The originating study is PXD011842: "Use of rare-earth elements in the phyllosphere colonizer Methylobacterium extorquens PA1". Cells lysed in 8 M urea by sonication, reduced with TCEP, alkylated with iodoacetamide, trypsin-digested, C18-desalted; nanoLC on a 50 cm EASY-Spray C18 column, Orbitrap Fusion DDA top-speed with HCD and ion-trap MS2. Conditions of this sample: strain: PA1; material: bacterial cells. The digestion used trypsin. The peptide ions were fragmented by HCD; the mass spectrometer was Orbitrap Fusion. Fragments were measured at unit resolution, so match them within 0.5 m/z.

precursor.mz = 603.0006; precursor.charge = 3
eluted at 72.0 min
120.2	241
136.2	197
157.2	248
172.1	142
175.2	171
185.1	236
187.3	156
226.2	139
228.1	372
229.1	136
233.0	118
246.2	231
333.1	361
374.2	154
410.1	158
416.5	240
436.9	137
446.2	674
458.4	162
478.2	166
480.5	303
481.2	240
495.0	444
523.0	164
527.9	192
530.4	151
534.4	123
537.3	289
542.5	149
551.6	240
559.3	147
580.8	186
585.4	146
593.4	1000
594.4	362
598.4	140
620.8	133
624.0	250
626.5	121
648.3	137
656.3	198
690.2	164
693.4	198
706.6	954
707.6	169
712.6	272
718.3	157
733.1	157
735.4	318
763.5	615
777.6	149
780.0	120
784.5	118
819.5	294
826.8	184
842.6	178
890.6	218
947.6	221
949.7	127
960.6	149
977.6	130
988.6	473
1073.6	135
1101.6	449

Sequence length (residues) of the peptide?
17 residues long.

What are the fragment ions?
{"120.2": "imm(F)", "136.2": "imm(Y)", "157.2": "y(1)-H2O", "175.2": "y(1)", "228.1": "y(2)-H2O", "246.2": "y(2)", "333.1": "y(3)", "446.2": "y(4)", "458.4": "a(4)", "495.0": "b(10)²⁺", "523.0": "y(10)²⁺", "542.5": "b(11)-H2O²⁺", "551.6": "b(11)²⁺", "593.4": "y(5)", "594.4": "y(5) M+1", "706.6": "y(6)", "707.6": "y(6) M+1", "763.5": "b(7)", "819.5": "y(7)", "890.6": "y(8)", "947.6": "y(9)", "988.6": "b(10)", "1101.6": "b(11)"}

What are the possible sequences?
{"SLREGGYPGAILFLSAR": 0.99}